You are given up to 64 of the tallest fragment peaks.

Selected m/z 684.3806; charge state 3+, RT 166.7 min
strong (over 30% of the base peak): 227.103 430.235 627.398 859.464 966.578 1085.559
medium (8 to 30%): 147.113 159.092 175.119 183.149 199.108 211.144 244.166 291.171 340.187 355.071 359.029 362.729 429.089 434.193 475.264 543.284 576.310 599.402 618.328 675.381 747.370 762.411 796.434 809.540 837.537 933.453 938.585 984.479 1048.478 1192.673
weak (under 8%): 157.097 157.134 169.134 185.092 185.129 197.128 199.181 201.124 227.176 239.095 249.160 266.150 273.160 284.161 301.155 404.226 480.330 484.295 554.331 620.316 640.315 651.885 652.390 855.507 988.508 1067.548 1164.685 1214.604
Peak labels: 157.097: internal-PS-CO, 175.119: y(1), 183.149: internal-LP-CO, 185.092: internal-PS, 199.108: internal-EP-CO, 201.124: internal-VT, 211.144: internal-LP, 227.103: internal-EP, 266.150: internal-PSV-H2O, 284.161: internal-PSV, 340.187: internal-PIE, 362.729: b(6) 2+, 404.226: y(3), 430.235: y(8) 2+, 475.264: y(4), 480.330: b(4), 543.284: y(10) 2+, 576.310: y(5), 599.402: a(5), 627.398: b(5), 675.381: y(6), 762.411: y(7), 809.540: a(7), 837.537: b(7), 859.464: y(8), 938.585: a(8), 966.578: b(8), 988.508: y(9), 1067.548: y(10)-H2O, 1085.559: y(10), 1164.685: a(10), 1192.673: b(10), 1214.604: y(11)
Peptide call: RLPLFPIEPEPSVTATQR [secure]
Modified residues: none
Chemical formula: C93H151N25O27
Calculated mass: 2050.1211 Da
Explained intensity: 75%
Bonds covered: 13 of 17
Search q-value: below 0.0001
Residues the ladder does not order: R1-L4, T16-Q17

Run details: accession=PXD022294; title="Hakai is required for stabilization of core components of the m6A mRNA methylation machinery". Species: Drosophila melanogaster. Conditions of this sample: strain: S2R+; material: cells; genotype: control knockdown (lacZ dsRNA). Digestion protease: trypsin. Spectra were recorded on Q Exactive Plus using HCD fragmentation.